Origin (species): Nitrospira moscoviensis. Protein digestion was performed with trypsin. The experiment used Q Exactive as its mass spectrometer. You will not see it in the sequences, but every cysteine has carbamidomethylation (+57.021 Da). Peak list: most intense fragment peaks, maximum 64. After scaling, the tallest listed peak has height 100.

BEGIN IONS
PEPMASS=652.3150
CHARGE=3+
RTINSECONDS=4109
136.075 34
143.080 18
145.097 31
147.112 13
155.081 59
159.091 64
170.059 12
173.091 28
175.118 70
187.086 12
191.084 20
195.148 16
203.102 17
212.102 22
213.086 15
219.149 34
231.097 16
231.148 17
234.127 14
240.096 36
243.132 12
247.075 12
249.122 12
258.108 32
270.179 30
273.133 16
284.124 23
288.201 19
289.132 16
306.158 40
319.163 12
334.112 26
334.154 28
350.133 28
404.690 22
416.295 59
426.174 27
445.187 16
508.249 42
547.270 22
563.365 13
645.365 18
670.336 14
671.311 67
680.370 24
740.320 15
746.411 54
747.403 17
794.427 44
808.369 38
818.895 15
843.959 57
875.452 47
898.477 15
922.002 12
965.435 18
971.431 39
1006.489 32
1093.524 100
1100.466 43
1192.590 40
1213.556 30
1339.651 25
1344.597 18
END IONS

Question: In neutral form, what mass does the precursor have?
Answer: The expression (m/z − 1.00728) × 3 evaluates to 1953.923 Da.

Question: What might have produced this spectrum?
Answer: ATEQWFVSMETNDLRK
How sure: 0.99

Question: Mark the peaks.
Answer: 1093.52: y9, 159.09: W immonium, 155.08: b2-H2O, 416.30: y3, 746.41: y6, 875.45: y7, 1192.59: y10, 1006.49: y8, 145.10: a2, 173.09: b2, 1339.65: y11, 284.12: b3-H2O, 547.27: y9^2, 645.37: y5, 818.90: y13-NH3^2, 670.34: y11^2, 147.11: y1
Apparently also in the isolation window: KFSDMMIEYHYGFER (3+, m/z 651.62): 175.12: y1, 508.25: y4, 671.31: y5, 808.37: y6, 971.43: y7, 1100.47: y8, 1213.56: y9, 1344.60: y10